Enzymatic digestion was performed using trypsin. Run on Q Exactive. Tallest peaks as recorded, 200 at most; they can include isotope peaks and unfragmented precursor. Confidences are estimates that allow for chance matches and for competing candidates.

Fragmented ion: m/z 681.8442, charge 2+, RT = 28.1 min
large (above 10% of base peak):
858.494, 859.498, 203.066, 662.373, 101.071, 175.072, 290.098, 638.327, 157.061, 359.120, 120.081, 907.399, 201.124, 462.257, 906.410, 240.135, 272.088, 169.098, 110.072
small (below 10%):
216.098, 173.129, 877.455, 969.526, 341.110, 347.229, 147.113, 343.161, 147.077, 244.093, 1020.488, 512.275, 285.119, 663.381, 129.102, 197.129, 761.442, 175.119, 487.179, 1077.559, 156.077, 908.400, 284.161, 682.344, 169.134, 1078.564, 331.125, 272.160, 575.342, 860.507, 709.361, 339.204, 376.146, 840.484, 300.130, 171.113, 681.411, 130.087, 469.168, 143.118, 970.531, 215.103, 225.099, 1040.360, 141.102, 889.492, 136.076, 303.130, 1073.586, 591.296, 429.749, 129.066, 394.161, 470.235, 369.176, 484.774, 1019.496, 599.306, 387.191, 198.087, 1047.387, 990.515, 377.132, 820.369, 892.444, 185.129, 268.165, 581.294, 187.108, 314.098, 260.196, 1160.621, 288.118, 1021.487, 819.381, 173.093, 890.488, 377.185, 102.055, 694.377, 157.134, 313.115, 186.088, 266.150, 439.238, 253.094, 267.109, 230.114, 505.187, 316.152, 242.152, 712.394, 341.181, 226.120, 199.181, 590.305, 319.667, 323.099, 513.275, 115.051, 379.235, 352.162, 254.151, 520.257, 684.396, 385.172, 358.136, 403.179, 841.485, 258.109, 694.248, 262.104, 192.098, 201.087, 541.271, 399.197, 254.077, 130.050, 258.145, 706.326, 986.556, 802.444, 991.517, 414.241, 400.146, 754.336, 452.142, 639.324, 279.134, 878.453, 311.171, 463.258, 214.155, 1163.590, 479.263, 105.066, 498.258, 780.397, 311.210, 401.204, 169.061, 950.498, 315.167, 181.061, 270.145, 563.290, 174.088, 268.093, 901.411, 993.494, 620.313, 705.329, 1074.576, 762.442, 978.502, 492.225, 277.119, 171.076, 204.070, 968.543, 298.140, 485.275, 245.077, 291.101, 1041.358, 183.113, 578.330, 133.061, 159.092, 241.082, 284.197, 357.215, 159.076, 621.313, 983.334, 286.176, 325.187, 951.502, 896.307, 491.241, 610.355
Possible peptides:
- SDSSQPVSIDSLK (0.99)
Modified residues: none
Elemental formula: C56H95N15O24
Calculated monoisotopic mass: 1361.6674 Da
Mass error: +4.7 ppm
Intensity explained: 49%
Backbone bonds with an ion: 12 of 12
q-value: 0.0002
Precursor neutral mass: 1361.674 Da
Residues whose order the peaks leave open: none
Peak annotations: y1 (147.113), y2 (260.196), y3 (347.229), y4 (462.257), y5 (575.342), y6 (662.373), y7 (761.442), y8 (858.494), y8²⁺ (429.749), y9 (986.556), y10 (1073.586), y11 (1160.621), y12²⁺ (638.327), b2 (203.066), b3 (290.098), b4 (377.132), b5 (505.187), y1-H2O (129.102), y1-NH3 (130.087), y8-H2O (840.484), y9-H2O (968.543), y9-NH3 (969.526), y9-H2O²⁺ (484.774), b3-H2O (272.088), b4-H2O (359.120), b5-H2O (487.179), a2 (175.072), a3 (262.104), int(VS-H2O) (169.098), int(PV-CO) (169.134), int(VS) (187.108), int(PV) (197.129), int(SQ-H2O) (198.087), int(SQ) (216.098), int(QP) (226.120), int(PVS-H2O) (266.150), int(PVS) (284.161), int(SSQ-H2O) (285.119), int(SID-H2O) (298.140), int(SSQ) (303.130), int(SID) (316.152), int(QPV) (325.187), int(PVSID) (512.275), int(PVSIDS) (599.306), immonium Q (101.071), b2 iso1 (204.070), b3 iso1 (291.101), y4 iso1 (463.258), y9-H2O²⁺ iso1 (485.275), int(PVSID) iso1 (513.275), y6 iso1 (663.381), y7 iso1 (762.442), y8-H2O iso1 (841.485), y8 iso1 (859.498), y8 iso2 (860.507), y9-NH3 iso1 (970.531)
Likely interfering peptide: TVAVTPDYAEVAK [z=2] - b2 (201.124), b3 (272.160), y8 (892.444), y9 (993.494), y11 (1163.590)